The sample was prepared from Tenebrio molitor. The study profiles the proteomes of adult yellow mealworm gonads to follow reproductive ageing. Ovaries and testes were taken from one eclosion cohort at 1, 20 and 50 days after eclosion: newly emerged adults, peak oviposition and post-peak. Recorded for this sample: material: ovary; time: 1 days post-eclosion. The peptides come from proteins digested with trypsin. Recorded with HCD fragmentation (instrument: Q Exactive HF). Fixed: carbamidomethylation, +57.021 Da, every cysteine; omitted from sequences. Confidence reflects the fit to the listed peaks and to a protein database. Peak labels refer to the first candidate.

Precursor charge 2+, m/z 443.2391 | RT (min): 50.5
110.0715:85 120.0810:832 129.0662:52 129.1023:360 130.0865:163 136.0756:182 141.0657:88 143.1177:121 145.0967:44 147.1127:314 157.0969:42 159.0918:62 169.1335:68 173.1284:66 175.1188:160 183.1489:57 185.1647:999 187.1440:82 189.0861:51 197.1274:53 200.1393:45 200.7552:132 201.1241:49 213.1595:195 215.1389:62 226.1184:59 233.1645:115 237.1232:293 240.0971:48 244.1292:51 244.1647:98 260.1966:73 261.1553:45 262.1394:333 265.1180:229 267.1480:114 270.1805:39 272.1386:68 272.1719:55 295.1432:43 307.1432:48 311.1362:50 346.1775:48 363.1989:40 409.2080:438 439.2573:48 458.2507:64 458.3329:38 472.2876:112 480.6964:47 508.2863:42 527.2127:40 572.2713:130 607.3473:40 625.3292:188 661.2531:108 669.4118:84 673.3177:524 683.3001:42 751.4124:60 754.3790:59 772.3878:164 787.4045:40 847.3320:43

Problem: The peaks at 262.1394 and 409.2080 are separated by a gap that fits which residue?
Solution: It works out to 147.0686, which fits phenylalanine (F) (residue mass 147.0684).

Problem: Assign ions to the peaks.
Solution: 147.11 = y1 +K, 262.14 = y2 +D, 409.21 = y3 +F, 572.27 = y4 +Y, 673.32 = y5 +T, 772.39 = y6 +V, 213.16 = b2 +LV, 129.10 = y1-H2O, 130.09 = y1-NH3, 244.13 = y2-H2O, 754.38 = y6-H2O, 185.16 = a2, 173.13 = int VT-CO, 201.12 = int VT, 237.12 = int TY-CO, 265.12 = int TY, 311.14 = int YF, 527.21 = int TYFD, 120.08 = imm(F), 136.08 = imm(Y)

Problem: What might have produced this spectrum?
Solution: LVTYFDK
How sure: almost certain, 99%

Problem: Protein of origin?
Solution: Uncharacterized protein (GEV33_014427, A0A8J6H608), residues 463 to 469; number of other genes with the same peptide: 1.

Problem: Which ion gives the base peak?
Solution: m/z 185.1647 is identified as a2, representing the first 2 residues (LV), charge 1+, minus CO.

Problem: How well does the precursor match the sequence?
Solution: Calculated m/z: 443.2395; error: -0.8 ppm.